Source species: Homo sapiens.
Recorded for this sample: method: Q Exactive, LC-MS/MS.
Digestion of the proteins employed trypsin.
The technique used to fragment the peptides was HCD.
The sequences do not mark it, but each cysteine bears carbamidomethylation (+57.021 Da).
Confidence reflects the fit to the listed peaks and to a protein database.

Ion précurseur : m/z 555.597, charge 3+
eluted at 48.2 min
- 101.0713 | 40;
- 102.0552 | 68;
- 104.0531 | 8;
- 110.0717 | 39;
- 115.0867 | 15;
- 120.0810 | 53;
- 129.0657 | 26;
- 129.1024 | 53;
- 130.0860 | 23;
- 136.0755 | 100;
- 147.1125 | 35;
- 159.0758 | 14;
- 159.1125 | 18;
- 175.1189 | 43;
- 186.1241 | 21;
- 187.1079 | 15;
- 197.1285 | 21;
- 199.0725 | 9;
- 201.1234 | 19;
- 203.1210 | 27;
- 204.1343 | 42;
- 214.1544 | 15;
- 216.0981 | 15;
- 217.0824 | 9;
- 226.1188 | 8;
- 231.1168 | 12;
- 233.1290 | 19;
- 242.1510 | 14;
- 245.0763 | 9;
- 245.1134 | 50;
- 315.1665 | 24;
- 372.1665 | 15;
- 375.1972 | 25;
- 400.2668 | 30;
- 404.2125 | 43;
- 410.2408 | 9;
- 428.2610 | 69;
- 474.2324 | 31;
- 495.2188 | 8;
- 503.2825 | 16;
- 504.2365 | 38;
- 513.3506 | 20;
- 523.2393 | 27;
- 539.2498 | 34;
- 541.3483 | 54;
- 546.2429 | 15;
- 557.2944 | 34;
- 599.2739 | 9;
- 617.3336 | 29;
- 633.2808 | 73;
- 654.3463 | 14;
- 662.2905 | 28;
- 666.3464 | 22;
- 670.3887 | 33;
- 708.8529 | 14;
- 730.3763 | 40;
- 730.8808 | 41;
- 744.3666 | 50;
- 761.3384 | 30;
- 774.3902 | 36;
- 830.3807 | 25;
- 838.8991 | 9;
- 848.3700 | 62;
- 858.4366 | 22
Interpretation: QLSVEPYSQEEAER
Confidence: very strong, 99%
Modifications: none | Molecular formula: C70H109N19O28 | Monoisotopic mass: 1663.7689 Da | Share of listed intensity explained: 32% | Bonds covered: 9 of 13 | From protein: Zinc finger protein 593 (ZNF593, O00488) | Location: 91-104 | Protein's organism: Homo sapiens | Observed mass: 1663.769 Da | Residues the ladder does not order: Q1-L2, S3-E5, A12-E13
Explained peaks: a1+ = 101.07 | Imm-E = 102.06 | Imm-Y = 136.08 | y1+ = 175.12 | a2+ = 214.15 | b2+ = 242.15 | y6-H2O++ = 372.17 | y3+ = 375.20 | b4-H2O+ = 410.24 | y4+ = 504.24 | y9-NH3++ = 546.24 | b5+ = 557.29 | y5+ = 633.28 | b6+ = 654.35 | y6+ = 761.34 | y7+ = 848.37